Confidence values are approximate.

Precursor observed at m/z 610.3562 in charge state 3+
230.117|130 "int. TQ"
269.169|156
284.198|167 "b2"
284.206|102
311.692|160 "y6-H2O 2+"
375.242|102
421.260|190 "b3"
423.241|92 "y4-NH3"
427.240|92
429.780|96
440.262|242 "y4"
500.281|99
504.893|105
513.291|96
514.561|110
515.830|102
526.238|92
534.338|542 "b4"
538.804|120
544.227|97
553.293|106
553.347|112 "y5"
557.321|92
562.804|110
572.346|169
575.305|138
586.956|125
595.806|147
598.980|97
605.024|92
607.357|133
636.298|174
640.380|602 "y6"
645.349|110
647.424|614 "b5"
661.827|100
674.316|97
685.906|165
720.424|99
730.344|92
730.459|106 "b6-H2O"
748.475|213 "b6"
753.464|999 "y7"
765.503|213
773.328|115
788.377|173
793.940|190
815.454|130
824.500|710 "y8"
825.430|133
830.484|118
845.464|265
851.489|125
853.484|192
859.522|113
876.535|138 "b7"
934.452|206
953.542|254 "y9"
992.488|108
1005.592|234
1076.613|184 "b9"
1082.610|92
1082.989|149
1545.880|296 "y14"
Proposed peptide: [Carbamidomethyl]-ILHLLTQEALSIHGVK [65%]; ILH[Carbamidomethyl]LLTQEALSIHGVK [5%]
Observed mass: 1828.047 Da

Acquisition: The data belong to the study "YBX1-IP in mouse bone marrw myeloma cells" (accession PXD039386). The sample originates from Mus musculus. Sample conditions: material: bone marrow myeloma cells; treatment: immunoprecipitation with anti-YBX1 antibody; extract: YBX1 immunoprecipitate, in-gel trypsin digest. Proteolysis was carried out with trypsin. Acquisition: CID on Q Exactive HF.